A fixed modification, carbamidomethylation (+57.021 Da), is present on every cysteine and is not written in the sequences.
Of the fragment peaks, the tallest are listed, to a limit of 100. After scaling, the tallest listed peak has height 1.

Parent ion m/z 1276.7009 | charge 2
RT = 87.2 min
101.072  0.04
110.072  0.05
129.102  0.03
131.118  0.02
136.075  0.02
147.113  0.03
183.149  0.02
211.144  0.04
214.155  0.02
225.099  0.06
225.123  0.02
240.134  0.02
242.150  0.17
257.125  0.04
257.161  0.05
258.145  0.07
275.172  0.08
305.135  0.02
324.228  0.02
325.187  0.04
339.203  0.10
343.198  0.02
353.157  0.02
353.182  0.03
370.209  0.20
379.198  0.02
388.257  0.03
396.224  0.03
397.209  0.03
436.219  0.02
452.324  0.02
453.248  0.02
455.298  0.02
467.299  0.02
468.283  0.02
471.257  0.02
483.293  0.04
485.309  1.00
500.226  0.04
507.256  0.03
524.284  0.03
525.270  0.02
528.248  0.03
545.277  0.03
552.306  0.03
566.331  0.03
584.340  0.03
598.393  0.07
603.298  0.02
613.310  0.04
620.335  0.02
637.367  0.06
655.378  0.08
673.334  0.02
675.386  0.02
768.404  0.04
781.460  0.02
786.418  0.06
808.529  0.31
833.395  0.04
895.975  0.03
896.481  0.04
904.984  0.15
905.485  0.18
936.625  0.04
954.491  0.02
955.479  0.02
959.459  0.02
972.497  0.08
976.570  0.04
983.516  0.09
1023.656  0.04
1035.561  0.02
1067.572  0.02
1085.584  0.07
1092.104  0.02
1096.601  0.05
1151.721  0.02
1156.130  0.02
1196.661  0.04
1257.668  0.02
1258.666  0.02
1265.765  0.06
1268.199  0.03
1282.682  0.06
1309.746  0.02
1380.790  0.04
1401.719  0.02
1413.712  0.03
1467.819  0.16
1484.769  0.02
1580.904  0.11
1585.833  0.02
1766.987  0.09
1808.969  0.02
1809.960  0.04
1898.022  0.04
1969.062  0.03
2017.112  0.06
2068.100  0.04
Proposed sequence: LQQLTAMWLSDNQSKPLIPLQK
Probability correct: 0.99
Chemical formula: C115H190N30O33S
Calculated mass: 2551.3832 Da
Share of listed intensity explained: 70%
Bond coverage: 19 of 21
Protein match: Erbin (ERBIN, Q96RT1)
Position in protein: 390-411
Organism: Homo sapiens
Order not shown by the fragments: L1-Q2, P16-L17
Identified fragments:
  101.072 Q immonium
  129.102 y1-H2O
  147.113 y1
  183.149 internal PL-CO
  211.144 internal PL
  214.155 a2
  225.123 b2-NH3
  242.150 b2
  257.125 internal QQ
  257.161 y2-H2O
  258.145 y2-NH3
  275.172 y2
  324.228 internal PLI
  325.187 internal QLT-H2O
  339.203 internal PLQ
  343.198 internal QLT
  353.182 b3-NH3
  370.209 b3
  388.257 y3
  452.324 internal KPLI
  455.298 a4
  467.299 y4-H2O
  468.283 y4-NH3
  471.257 internal QQLT
  483.293 b4
  485.309 y4
  566.331 b5-H2O
  584.340 b5
  598.393 y5
  637.367 b6-H2O
  655.378 b6
  768.404 b7-H2O
  786.418 b7
  808.529 y7
  936.625 y8
  954.491 b8-H2O
  955.479 b8-NH3
  972.497 b8
  1023.656 y9
  1035.561 y18^2
  1067.572 b9-H2O
  1085.584 b9
  1092.104 y19^2
  1151.721 y10
  1156.130 y20^2
  1265.765 y11
  1268.199 precursor-NH3^2
  1380.790 y12
  1467.819 y13
  1580.904 y14
  1766.987 y15
  1898.022 y16
  1969.062 y17
  2068.100 b18

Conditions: Material from Homo sapiens was analysed. For digestion, trypsin was used. The fragments were produced by HCD.